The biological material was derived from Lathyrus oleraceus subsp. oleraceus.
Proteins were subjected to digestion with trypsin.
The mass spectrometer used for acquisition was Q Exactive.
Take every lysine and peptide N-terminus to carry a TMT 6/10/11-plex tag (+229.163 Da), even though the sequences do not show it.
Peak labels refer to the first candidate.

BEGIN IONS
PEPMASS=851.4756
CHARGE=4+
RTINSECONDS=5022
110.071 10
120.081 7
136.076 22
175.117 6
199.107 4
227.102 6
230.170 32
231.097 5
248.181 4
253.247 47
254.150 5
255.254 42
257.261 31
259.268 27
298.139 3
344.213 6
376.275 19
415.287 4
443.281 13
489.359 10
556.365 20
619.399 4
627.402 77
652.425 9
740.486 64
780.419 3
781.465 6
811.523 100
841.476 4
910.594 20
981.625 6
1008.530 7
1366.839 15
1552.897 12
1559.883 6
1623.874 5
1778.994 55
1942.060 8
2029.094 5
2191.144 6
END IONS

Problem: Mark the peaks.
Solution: imm(Y) (136.08), internal PE-28 (199.11), internal PE (227.10), intact tag (230.17), internal TE (231.10), internal PEA (298.14), b1 (344.21), y1 (376.28), a2 (415.29), b2 (443.28), y2 (489.36), b3 (556.37), y6^2+ (619.40), b4 (627.40), y3 (652.43), b5 (740.49), y4 (781.47), b6 (811.52), y10^2+ (841.48), b7 (910.59), b8 (981.63), y7 (1366.84), y9 (1552.90), y11 (1778.99), y12 (1942.06), y13 (2029.09)

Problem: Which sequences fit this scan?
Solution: NVLAIAVATEYSYPEADEVKEYLK - confident

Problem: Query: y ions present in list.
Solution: y1, y2, y3, y4, y6, y7, y9, y10, y11, y12 and y13.

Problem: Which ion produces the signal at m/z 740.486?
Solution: m/z 740.486, ion b5, the first 5 residues (NVLAI), charge 1+.